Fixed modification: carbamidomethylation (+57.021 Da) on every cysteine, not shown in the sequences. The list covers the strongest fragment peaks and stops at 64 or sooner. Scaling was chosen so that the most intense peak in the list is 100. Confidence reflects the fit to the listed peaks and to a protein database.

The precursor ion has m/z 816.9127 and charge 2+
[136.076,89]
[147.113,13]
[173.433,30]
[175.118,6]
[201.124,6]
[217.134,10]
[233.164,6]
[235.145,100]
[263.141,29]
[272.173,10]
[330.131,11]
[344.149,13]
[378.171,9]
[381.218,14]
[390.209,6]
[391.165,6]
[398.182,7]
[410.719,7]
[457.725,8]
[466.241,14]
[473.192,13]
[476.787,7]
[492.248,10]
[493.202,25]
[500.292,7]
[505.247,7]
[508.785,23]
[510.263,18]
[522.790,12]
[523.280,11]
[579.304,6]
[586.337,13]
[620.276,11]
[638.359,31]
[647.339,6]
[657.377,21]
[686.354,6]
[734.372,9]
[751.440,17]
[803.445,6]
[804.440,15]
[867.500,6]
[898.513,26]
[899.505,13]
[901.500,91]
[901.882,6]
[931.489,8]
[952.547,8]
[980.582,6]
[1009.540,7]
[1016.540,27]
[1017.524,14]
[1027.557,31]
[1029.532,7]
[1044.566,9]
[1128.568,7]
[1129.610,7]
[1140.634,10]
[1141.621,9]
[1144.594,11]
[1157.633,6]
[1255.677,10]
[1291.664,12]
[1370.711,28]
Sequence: YVDDIEFIKESFK
Est. probability: 99%
Modifications: none | Elemental formula: C77H113N15O24 | Error: +1.6 ppm | Share of listed intensity explained: 50% | Bonds covered: 10 of 12 | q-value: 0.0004 | Neutral mass: 1631.811 Da
Peak identities: 235.145 -> a2, 136.076 -> Y immonium, 1027.557 -> y8, 638.359 -> y5, 263.141 -> b2, 1370.711 -> y11, 898.513 -> y7, 493.202 -> b4, 510.263 -> y4, 751.440 -> y6, 381.218 -> y3, 147.113 -> y1, 473.192 -> internal DDIE, 344.149 -> internal DDI, 330.131 -> internal VDD, 1140.634 -> y9, 1255.677 -> y10, 492.248 -> y4-H2O, 378.171 -> b3, 1009.540 -> y8-H2O, 390.209 -> internal IEF

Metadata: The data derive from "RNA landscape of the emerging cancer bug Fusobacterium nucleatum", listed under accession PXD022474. Taxon: Fusobacterium nucleatum subsp. nucleatum ATCC 23726. Experimental condition: strain: ATCC 23726. Protease for the digest: trypsin. Mass spectrometer Orbitrap Fusion, fragmentation HCD.